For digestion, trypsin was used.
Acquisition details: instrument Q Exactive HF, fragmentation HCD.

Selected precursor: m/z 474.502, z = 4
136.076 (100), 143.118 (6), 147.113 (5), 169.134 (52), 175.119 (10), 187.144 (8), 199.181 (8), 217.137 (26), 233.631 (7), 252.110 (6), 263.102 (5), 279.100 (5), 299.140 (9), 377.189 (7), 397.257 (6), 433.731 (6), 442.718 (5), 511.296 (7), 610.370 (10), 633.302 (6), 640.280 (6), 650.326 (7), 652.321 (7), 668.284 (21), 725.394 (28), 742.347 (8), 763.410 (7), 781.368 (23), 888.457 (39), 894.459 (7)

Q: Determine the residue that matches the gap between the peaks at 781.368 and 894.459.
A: The spacing of 113.091 matches leucine or isoleucine (L/I), whose residue mass is 113.084.

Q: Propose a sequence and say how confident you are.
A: LMQDHGVIIYDVNHLK - high

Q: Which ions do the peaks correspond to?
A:
136.08 imm Y
147.11 y1
217.14 a2
252.11 int. NH
279.10 int. YD
397.26 y3
511.30 y4
610.37 y5
725.39 y6
781.37 b7
888.46 y7
894.46 b8

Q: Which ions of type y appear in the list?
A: y1, y3, y4, y5, y6 and y7.